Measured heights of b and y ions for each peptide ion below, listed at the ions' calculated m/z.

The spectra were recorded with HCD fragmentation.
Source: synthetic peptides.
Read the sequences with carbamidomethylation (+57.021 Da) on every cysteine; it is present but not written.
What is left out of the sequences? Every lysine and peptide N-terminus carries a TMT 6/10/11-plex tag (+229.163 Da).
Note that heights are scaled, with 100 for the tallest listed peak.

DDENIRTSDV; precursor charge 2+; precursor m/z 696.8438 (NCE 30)
BEGIN PEAKS
345.197: 8 <b1>
460.224: 15 <b2>
486.751: 8 <b6(2+)>
638.304: 100 <b9(2+)>
703.310: 8 <b4>
933.464: 8 <y8>
END PEAKS

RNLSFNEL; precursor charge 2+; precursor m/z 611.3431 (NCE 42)
BEGIN PEAKS
132.102: 34 <y1>
261.145: 4 <y2>
350.719: 50 <b4(2+)>
386.271: 21 <b1>
424.253: 29 <b5(2+)>
481.274: 100 <b6(2+)>
500.314: 12 <b2>
545.796: 21 <b7(2+)>
613.398: 8 <b3>
700.430: 32 <b4>
847.499: 19 <b5>
961.542: 25 <b6>
END PEAKS

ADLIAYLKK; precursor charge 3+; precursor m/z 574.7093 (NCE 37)
BEGIN PEAKS
301.207: 24 <b1>
367.270: 13 <y2(2+)>
376.276: 44 <y1>
416.234: 100 <b2>
423.812: 18 <y3(2+)>
505.344: 31 <y4(2+)>
529.318: 46 <b3>
540.863: 41 <y5(2+)>
597.405: 26 <y6(2+)>
642.402: 44 <b4>
653.947: 68 <y7(2+)>
673.926: 21 <b8(2+)>
711.460: 34 <y8(2+)>
713.440: 41 <b5>
733.534: 21 <y2>
846.618: 17 <y3>
876.503: 16 <b6>
989.587: 14 <b7>
1009.681: 16 <y4>
1080.718: 27 <y5>
1193.802: 7 <y6>
END PEAKS

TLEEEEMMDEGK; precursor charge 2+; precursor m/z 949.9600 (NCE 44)
BEGIN PEAKS
331.218: 100 <b1>
376.276: 20 <y1>
433.297: 39 <y2>
444.302: 45 <b2>
562.340: 34 <y3>
573.345: 65 <b3>
677.367: 11 <y4>
702.387: 40 <b4>
808.407: 10 <y5>
831.430: 44 <b5>
939.448: 6 <y6>
960.472: 39 <b6>
1068.490: 3 <y7>
1091.513: 9 <b7>
1337.580: 7 <b9>
END PEAKS

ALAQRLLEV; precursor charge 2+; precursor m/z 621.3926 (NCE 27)
BEGIN PEAKS
247.129: 4 <y2>
301.207: 19 <b1>
385.248: 18 <b5(2+)>
414.291: 16 <b2>
441.790: 8 <b6(2+)>
485.328: 4 <b3>
498.332: 25 <b7(2+)>
562.853: 100 <b8(2+)>
613.387: 25 <b4>
757.457: 5 <y6>
828.494: 11 <y7>
941.578: 13 <y8>
END PEAKS

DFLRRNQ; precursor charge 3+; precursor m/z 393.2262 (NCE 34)
BEGIN PEAKS
147.076: 3 <y1>
261.119: 1 <y2>
343.706: 1 <y5(2+)>
345.197: 100 <b1>
381.229: 9 <b4(2+)>
417.241: 29 <y6(2+)>
459.280: 7 <b5(2+)>
492.266: 28 <b2>
516.301: 7 <b6(2+)>
605.350: 3 <b3>
END PEAKS

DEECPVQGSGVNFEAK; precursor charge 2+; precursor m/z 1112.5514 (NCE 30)
BEGIN PEAKS
345.197: 54 <b1>
376.276: 72 <y1>
447.313: 83 <y2>
474.240: 41 <b2>
576.355: 28 <y3>
603.282: 68 <b3>
633.338: 2 <y10(2+)>
723.424: 24 <y4>
731.399: 8 <y12(2+)>
763.313: 100 <b4>
811.414: 5 <y13(2+)>
837.467: 38 <y5>
860.366: 13 <b5>
936.535: 9 <y6>
959.434: 50 <b6>
993.557: 26 <y7>
1080.589: 20 <y8>
1087.493: 51 <b7>
1137.610: 61 <y9>
1144.514: 14 <b8>
1231.546: 11 <b9>
1265.669: 22 <y10>
1288.568: 7 <b10>
1364.737: 3 <y11>
1387.636: 12 <b11>
1461.790: 38 <y12>
1501.679: 7 <b12>
1621.821: 11 <y13>
1648.747: 3 <b13>
1777.790: 7 <b14>
1848.827: 4 <b15>
1879.906: 3 <y15>
END PEAKS

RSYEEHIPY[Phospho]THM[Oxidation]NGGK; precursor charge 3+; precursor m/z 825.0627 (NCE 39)
BEGIN PEAKS
376.276: 16 <y1>
383.208: 9 <b4(2+)>
386.271: 14 <b1>
433.297: 20 <y2>
444.732: 9 <y6(2+)>
447.730: 41 <b5(2+)>
473.303: 3 <b2>
490.319: 45 <y3>
495.255: 9 <y7(2+)>
516.259: 100 <b6(2+)>
572.801: 29 <b7(2+)>
604.362: 71 <y4>
621.327: 10 <b8(2+)>
636.367: 4 <b3>
665.297: 16 <y9(2+)>
721.839: 3 <y10(2+)>
742.842: 5 <b9(2+)>
751.397: 11 <y5>
765.409: 22 <b4>
790.368: 5 <y11(2+)>
894.452: 42 <b5>
989.504: 6 <y7>
1031.511: 44 <b6>
1144.595: 32 <b7>
END PEAKS

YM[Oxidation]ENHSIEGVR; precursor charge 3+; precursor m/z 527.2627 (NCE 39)
BEGIN PEAKS
175.119: 48 <y1>
274.187: 3 <y2>
331.209: 55 <y3>
393.234: 22 <b1>
399.217: 27 <y7(2+)>
456.238: 7 <y8(2+)>
460.251: 54 <y4>
460.710: 22 <b5(2+)>
504.226: 18 <b6(2+)>
520.760: 2 <y9(2+)>
540.269: 11 <b2>
573.336: 64 <y5>
594.277: 2 <y10(2+)>
625.290: 2 <b8(2+)>
653.800: 2 <b9(2+)>
660.367: 100 <y6>
669.312: 11 <b3>
703.335: 1 <b10(2+)>
783.354: 20 <b4>
797.426: 9 <y7>
911.469: 2 <y8>
END PEAKS